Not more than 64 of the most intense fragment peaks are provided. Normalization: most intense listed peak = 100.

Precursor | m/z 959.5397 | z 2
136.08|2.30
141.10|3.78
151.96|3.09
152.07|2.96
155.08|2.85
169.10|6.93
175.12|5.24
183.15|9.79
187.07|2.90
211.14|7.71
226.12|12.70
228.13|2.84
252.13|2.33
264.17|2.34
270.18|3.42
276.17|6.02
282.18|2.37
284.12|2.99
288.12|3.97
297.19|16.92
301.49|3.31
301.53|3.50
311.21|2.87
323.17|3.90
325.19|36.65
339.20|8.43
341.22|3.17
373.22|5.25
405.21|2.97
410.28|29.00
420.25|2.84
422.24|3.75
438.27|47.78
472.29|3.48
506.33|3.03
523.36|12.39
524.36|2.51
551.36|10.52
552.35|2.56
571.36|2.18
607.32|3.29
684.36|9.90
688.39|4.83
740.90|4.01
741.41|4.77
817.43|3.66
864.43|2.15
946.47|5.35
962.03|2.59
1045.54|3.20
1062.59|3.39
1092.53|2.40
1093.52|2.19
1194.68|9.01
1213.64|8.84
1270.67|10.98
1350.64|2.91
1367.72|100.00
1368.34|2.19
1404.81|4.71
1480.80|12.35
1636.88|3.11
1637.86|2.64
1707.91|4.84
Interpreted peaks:
- int PA-CO, 141.10
- int PG, 155.08
- int PA, 169.10
- y1, 175.12
- a2, 183.15
- b2, 211.14
- int PAG, 226.12
- int AGV, 228.13
- int PGP, 252.13
- b3-H2O, 264.17
- int GVL, 270.18
- y2, 276.17
- b3, 282.18
- a4, 311.21
- int PGPA, 323.17
- int PAGV, 325.19
- b4, 339.20
- int AGVL, 341.22
- y3, 405.21
- a5, 410.28
- b5-H2O, 420.25
- int PGPAV, 422.24
- b5, 438.27
- a6, 523.36
- b6, 551.36
- y11(2+), 607.32
- y13(2+), 684.36
- y6, 688.39
- y14(2+), 740.90
- y14(2+)+i, 741.41
- y7, 817.43
- y8, 946.47
- y9, 1045.54
- y11, 1213.64
- y12, 1270.67
- y13, 1367.72
- y14, 1480.80
- y16, 1636.88
- y17, 1707.91
Top hit: IPAGVLPGPAVEEALVETR
Confidence: 99%
PTMs: none | Molecular formula: C86H144N22O27 | Precursor mass error: +4.0 ppm | Explained intensity: 81% | Bonds covered: 14 of 18 | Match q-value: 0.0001

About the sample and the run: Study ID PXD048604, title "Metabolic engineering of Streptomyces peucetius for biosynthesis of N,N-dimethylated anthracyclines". Material from Streptomyces peucetius subsp. caesius was analysed. The proteins had been digested by trypsin. The mass spectrometer used was Q Exactive HF, with HCD as the fragmentation method.